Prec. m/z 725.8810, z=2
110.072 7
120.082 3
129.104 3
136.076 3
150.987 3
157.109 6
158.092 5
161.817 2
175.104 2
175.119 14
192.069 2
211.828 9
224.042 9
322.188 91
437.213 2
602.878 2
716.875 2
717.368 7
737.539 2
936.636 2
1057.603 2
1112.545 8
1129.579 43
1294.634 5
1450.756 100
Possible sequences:
#1 RPQGIPVHEDFR | very likely, 90%
Calculated mass: 1449.7477 Da
Share of listed intensity explained: 86%
Neutral mass: 1449.747 Da
Annotated peaks:
110.072 H immonium
120.082 F immonium
157.109 y1-H2O
158.092 y1-NH3
175.119 y1
322.188 y2
437.213 y3
716.875 precursor-H2O++
717.368 precursor-NH3++
1112.545 b10-NH3
1129.579 b10
1450.756 precursor

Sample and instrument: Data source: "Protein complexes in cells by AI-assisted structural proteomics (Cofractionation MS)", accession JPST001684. The sample is from Bacillus subtilis subsp. subtilis str. 168. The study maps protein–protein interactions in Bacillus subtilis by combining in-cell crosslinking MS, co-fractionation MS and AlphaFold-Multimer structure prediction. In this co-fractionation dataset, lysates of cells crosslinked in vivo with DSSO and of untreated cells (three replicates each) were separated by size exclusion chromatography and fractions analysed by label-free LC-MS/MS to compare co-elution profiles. The digestion used trypsin. The mass spectrometer used for acquisition was Q Exactive.